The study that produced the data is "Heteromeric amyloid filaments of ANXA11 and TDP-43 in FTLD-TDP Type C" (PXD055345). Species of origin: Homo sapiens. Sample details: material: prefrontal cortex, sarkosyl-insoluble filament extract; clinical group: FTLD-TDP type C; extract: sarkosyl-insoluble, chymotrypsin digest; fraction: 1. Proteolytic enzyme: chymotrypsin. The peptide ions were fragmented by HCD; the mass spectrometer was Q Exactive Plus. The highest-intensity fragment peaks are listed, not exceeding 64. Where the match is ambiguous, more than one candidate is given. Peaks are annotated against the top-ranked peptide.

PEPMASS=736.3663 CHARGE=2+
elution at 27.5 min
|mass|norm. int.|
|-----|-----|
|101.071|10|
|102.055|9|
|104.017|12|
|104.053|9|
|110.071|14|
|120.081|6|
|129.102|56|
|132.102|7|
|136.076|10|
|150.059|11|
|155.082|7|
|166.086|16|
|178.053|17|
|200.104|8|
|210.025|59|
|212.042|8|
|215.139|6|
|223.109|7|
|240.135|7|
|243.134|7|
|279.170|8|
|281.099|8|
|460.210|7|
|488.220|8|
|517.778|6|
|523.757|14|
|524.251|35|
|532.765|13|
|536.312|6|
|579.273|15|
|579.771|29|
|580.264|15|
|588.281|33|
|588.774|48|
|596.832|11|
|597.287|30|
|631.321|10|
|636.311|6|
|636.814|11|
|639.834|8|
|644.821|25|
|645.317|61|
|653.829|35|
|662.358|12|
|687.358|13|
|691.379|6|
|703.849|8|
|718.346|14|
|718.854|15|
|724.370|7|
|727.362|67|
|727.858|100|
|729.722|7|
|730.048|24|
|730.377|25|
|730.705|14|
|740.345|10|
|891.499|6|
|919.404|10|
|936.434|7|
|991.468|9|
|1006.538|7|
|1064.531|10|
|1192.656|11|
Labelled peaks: y1 166.086, y2 279.170, y4 536.312, y7 891.499, y8 1006.538, y10++ 636.814, b2 200.104, b8 936.434, b9 1064.531, b9++ 532.765, b10++ 597.287, b11++ 653.829, b8-NH3 919.404, b8-NH3++ 460.210, b9-H2O++ 523.757, b9-NH3++ 524.251, b10-H2O++ 588.281, b10-NH3++ 588.774, b11-H2O++ 644.821, b11-NH3++ 645.317, a1 101.071, precursor-H2O++ 727.362, precursor-NH3++ 727.858, int(EL-CO) 215.139, int(EL) 243.134, immonium E 102.055, immonium H 110.071, immonium F 120.081
Peptide call: QAEHDRQAKELF, 99%
Elemental formula: C63H98N20O21; Monoisotopic mass: 1470.7215 Da; Bonds covered: 7 of 11; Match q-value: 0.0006; Protein: ERC protein 2 (ERC2, O15083); Position in protein: 267-278; Precursor neutral mass: 1470.718 Da